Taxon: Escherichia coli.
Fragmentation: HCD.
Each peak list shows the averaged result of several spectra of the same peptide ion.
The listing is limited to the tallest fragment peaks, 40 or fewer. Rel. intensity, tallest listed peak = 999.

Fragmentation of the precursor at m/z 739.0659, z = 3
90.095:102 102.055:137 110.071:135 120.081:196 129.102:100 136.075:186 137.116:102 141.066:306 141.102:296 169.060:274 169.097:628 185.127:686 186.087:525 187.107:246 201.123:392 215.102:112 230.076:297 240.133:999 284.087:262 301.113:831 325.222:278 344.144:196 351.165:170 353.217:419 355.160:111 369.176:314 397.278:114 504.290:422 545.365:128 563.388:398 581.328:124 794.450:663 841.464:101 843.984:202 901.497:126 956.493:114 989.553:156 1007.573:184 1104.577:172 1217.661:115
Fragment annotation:
Imm-E 102.055
int. PA-CO 141.102
b2-NH3 169.060
int. PA 169.097
y1 185.127
b2 186.087
int. DV-CO 187.107
int. DV 215.102
int. ND 230.076
int. PAA 240.133
b3-NH3 284.087
b3 301.113
int. DID 344.144
int. PAAL 353.217
y8²⁺ 504.290
y4 563.388
int. PAALID 581.328
y14²⁺ 794.450
y15²⁺ 843.984
y16²⁺ 901.497
y8-H2O 989.553
y8 1007.573
y10-H2O 1217.661
Best candidate: ANDIDVPAALIDSEIDVLR(+10)R(+10)
Assignment confidence: 0.90
Other contenders: none found
Modifications: a heavy SILAC label on R19 and a heavy SILAC label on R20
Formula: C82[13C]12H159N19[15N]8O33
Calculated monoisotopic mass: 2214.1759 Da
Intensity explained: 73%
Bonds covered: 8 of 19
Protein match: Trigger factor (tig, P0A850)
Protein's organism: Escherichia coli
Order taken from the database: A1-N2, P7-D12, S13-D16, V17-R19